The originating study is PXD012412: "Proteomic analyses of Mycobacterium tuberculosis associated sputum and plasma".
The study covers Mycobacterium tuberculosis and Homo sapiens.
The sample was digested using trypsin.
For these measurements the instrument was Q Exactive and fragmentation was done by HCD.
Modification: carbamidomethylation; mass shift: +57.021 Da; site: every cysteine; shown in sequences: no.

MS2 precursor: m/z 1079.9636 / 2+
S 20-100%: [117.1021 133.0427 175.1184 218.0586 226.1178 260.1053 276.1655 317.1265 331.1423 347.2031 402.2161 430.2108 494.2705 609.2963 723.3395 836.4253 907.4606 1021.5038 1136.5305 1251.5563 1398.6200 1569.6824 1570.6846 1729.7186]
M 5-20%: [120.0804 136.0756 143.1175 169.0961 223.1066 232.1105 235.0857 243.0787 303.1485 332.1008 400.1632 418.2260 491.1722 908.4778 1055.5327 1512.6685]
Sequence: VCGLCGNFDDNAINDFATR (prob. 0.99)
Modified residues: only the fixed ones
Monoisotopic mass: 2157.9208 Da
Precursor mass error: -3.8 ppm
Explained intensity: 83%
From protein: Mucin-5B (MUC5B, Q9HC84)
Protein positions: 1022-1040
Observed mass: 2157.913 Da
Residues whose order the peaks leave open: V1-C2
Annotated peaks:
  175.12 y1
  276.17 y2
  347.20 y3
  494.27 y4
  609.30 y5
  723.34 y6
  836.43 y7
  907.46 y8
  1021.50 y9
  1136.53 y10
  1251.56 y11
  1398.62 y12
  1512.67 y13
  1569.68 y14
  1729.72 y15
  260.11 b2
  317.13 b3
  430.21 b4
  232.11 a2
  402.22 a4
  218.06 int(CG)
  331.14 int(CGL)
  332.10 int(CGN)
  491.17 int(CGLC)
  120.08 imm F
  133.04 imm C(cam)
  1570.68 y14 13C